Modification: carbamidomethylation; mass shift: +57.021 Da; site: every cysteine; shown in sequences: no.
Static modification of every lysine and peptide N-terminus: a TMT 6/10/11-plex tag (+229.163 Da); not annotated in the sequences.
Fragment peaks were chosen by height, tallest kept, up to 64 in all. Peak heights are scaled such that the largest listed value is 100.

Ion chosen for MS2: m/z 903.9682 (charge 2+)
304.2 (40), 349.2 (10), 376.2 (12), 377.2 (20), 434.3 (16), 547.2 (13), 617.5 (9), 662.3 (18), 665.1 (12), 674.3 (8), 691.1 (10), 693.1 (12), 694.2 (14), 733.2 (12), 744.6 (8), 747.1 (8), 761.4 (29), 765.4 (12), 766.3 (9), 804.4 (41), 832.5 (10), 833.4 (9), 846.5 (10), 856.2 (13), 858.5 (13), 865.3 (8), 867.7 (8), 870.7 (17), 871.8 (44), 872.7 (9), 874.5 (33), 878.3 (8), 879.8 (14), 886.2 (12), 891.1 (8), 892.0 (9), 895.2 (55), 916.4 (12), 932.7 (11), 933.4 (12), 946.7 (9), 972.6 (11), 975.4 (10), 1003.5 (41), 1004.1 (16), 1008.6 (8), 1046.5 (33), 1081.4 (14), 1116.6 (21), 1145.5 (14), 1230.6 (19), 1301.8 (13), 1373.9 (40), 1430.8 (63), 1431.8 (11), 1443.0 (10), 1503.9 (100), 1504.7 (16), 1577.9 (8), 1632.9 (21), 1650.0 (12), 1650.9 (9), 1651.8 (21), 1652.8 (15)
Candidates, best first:
- FGPMVLELNASDER, very strong
Theoretical neutral mass: 1805.9185 Da | Protein's organism: Paratrimastix pyriformis | Observed mass: 1805.922 Da | Stretches of unproven order: P3-M4, S11-D12
Fragment ions:
* 304.2 = y2
* 349.2 = a1
* 377.2 = b1
* 434.3 = b2
* 662.3 = b4
* 674.3 = y6-NH3
* 761.4 = b5
* 804.4 = y7
* 846.5 = a6
* 874.5 = b6
* 895.2 = prec-H2O^2
* 916.4 = y8-NH3
* 933.4 = y8
* 1003.5 = b7
* 1046.5 = y9
* 1116.6 = b8
* 1145.5 = y10
* 1230.6 = b9
* 1301.8 = b10
* 1373.9 = y12
* 1430.8 = y13
* 1431.8 = y13+i
* 1503.9 = b12
* 1632.9 = b13

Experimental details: Origin (species): Paratrimastix pyriformis. Recorded for this sample: material: cells; tmt channels: differential centrifugation subcellular fractions (LOPIT). The digestion used trypsin. The spectra come from Orbitrap Fusion, and fragmentation was by CID. Fragment masses are of low resolution, good to about 0.5 m/z.